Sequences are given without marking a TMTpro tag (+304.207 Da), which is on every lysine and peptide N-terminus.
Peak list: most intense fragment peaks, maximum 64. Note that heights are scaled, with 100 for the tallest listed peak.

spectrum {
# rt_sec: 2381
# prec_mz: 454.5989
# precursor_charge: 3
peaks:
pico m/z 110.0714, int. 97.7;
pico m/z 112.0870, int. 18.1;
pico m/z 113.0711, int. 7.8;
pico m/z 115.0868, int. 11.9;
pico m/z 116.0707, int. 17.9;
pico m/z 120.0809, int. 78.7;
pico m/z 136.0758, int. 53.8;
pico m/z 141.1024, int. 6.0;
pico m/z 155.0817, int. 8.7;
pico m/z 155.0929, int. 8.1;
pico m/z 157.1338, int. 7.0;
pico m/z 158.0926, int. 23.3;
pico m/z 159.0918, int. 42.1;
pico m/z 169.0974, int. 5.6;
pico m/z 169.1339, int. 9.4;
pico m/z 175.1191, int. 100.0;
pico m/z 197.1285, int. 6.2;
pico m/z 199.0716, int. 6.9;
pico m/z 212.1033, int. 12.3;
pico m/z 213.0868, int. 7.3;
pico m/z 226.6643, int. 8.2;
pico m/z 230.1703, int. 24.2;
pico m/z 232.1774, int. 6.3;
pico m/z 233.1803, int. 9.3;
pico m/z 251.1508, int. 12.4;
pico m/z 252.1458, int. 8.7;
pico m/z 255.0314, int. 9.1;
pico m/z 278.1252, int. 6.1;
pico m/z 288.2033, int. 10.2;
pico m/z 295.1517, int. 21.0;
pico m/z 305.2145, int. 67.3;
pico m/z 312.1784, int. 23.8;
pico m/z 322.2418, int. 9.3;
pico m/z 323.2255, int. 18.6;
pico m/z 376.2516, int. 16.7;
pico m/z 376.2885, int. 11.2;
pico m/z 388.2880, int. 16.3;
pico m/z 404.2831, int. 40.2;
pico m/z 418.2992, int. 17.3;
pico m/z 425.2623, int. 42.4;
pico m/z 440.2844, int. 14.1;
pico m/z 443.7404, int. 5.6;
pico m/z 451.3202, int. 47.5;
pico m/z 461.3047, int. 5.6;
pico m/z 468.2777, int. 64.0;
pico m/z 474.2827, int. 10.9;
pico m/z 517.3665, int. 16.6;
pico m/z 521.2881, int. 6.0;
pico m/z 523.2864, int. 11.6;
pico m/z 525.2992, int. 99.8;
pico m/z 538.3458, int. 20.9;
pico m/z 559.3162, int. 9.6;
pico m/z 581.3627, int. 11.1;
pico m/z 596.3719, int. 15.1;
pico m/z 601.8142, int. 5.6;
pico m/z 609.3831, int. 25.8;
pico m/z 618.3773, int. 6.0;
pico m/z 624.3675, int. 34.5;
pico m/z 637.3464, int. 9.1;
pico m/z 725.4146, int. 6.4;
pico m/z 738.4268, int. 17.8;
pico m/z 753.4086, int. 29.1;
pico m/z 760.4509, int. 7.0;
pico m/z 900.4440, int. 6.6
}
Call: YGVEALLHR - very strong
Mods: only the fixed ones
Molecular formula: C56[13C]7H101N15[15N]2O16
Error: -2.9 ppm
Explained intensity: 56%
Backbone bonds with an ion: 8 of 8
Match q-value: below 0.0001
From protein: KAT8 regulatory NSL complex subunit 2 (KANSL2, Q9H9L4)
Organism: Homo sapiens
Precursor neutral mass: 1360.775 Da
Labelled peaks: y1 175.1191 | b2 525.2992 | H immonium 110.0714 | whole tag 305.2145 | b1 468.2777 | Y immonium 136.0758 | y3 425.2623 | b3 624.3675 | b4 753.4086 | y5 609.3831 | y2 312.1784 | y1-NH3 158.0926 | y2-NH3 295.1517 | y4 538.3458 | R-NH3 immonium 112.0870 | y6 738.4268 | a3 596.3719 | a1 440.2844 | internal LH 251.1508 | a4 725.4146

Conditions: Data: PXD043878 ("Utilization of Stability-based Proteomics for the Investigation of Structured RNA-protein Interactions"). Derived from Homo sapiens. Conditions of this sample: strain: LNCaP; material: nuclear lysate. Proteolysis: trypsin. Which instrument and fragmentation? Orbitrap Exploris 480 and HCD.